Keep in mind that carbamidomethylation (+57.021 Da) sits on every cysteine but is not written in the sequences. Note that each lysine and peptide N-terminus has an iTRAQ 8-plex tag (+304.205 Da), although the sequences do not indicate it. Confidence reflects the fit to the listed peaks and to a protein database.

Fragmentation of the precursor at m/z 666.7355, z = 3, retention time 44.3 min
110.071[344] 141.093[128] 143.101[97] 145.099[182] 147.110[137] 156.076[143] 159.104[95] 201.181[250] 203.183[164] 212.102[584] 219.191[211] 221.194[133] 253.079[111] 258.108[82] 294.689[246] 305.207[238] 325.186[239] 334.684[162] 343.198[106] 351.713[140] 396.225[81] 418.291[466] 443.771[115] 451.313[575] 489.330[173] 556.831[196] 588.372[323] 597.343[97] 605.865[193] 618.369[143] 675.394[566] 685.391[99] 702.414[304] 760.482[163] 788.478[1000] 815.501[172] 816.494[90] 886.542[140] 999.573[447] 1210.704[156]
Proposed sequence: LAEGLPNLALNHK
Certainty: secure, 99%
Theoretical neutral mass: 1997.1883 Da
Matched intensity: 75%
Residues whose order the peaks leave open: P6-N7
Fragment assignments: 110.071 (imm H) | 212.102 (PN internal) | 258.108 (AEG internal) | 294.689 (y2(2+)) | 325.186 (LPN internal) | 343.198 (y3-NH3(2+)) | 351.713 (y3(2+)) | 396.225 (PNLA internal) | 418.291 (b1) | 443.771 (y5(2+)) | 451.313 (y1) | 489.330 (b2) | 588.372 (y2) | 597.343 (y8-NH3(2+)) | 605.865 (y8(2+)) | 618.369 (b3) | 675.394 (b4) | 685.391 (y3-NH3) | 702.414 (y3) | 760.482 (a5) | 788.478 (b5) | 815.501 (y4) | 886.542 (y5) | 999.573 (b7) | 1210.704 (y8)

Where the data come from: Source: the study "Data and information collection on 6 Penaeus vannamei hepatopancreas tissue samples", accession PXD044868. The sample originates from Penaeus vannamei. Experimental condition: material: hepatopancreas; treatment: white spot syndrome virus infection; time: 12 h post infection. Enzymatic digestion was performed using trypsin. Spectra were acquired on Q Exactive HF.